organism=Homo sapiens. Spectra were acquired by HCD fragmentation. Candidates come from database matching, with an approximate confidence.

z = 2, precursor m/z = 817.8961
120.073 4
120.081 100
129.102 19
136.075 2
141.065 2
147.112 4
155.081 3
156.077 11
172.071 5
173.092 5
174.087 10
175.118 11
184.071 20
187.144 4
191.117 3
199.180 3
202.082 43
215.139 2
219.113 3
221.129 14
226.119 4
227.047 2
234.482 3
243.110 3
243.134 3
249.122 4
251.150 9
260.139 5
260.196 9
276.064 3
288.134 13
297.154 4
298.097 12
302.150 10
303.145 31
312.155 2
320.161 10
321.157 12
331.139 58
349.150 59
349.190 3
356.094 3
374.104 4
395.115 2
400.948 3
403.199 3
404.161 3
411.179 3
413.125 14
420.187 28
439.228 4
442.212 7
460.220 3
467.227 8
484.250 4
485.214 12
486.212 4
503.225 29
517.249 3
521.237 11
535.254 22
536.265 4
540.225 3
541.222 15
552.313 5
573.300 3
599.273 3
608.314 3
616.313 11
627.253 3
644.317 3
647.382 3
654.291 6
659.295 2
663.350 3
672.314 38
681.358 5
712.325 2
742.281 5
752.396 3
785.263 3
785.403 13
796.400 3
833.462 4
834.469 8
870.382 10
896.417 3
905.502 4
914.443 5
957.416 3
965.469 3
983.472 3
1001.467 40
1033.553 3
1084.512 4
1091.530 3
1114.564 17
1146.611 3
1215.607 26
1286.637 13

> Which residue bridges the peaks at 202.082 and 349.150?
The gap amounts to 147.068; the matching residue is phenylalanine (F) at residue mass 147.068.

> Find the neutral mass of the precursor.
1633.778 Da, the result of (m/z minus 1.00728) times 2.

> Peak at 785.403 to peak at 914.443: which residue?
gap=129.040; residue=glutamate (E); residue mass=129.043

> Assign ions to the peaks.
260.20: y2 +KL, 535.25: y4 +C[Carbamidomethyl]D, 672.31: y5 +H, 785.40: y6 +L, 914.44: y7 +E, 1001.47: y8 +S, 1114.56: y9 +L, 1215.61: y10 +T, 608.31: y10++, 1286.64: y11 +A, 202.08: b2 +[Carbamyl]-GT, 349.15: b3 +F, 420.19: b4 +A, 521.24: b5 +T, 517.25: y4-H2O, 654.29: y5-H2O, 896.42: y7-H2O, 983.47: y8-H2O, 184.07: b2-H2O, 331.14: b3-H2O, 503.23: b5-H2O, 616.31: b6-H2O, 174.09: a2, 321.16: a3, 155.08: internal-AT-H2O, 173.09: internal-AT, 187.14: internal-TL-CO, 191.12: internal-FA-CO, 215.14: internal-TL, 219.11: internal-FA, 221.13: internal-TF-CO, 243.13: internal-EL, 249.12: internal-TF, 251.15: internal-LH, 276.06: internal-C[Carbamidomethyl]D, 298.10: internal-HC[Carbamidomethyl], 302.15: internal-TFA-H2O, 320.16: internal-TFA, 404.16: internal-C[Carbamidomethyl]DK, 411.18: internal-LHC[Carbamidomethyl], 413.13: internal-HC[Carbamidomethyl]D, 467.23: internal-SELH, 540.23: internal-ELHC[Carbamidomethyl], 541.22: internal-HC[Carbamidomethyl]DK, 120.08: imm(F)

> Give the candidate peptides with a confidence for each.
* [Carbamyl]-GTFATLSELHC[Carbamidomethyl]DKL (confidence 99%)

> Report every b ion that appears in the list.
b2, b3, b4 and b5.

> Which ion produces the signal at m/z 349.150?
m/z 349.150 is assigned as b3, that is, the first 3 residues (GTF), charge 1+.

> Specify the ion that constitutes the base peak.
You are looking at imm(F) at m/z 120.081, which corresponds to the immonium ion of phenylalanine.

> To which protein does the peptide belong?
Hemoglobin subunit beta (HBB, P68871), residues 84 to 97.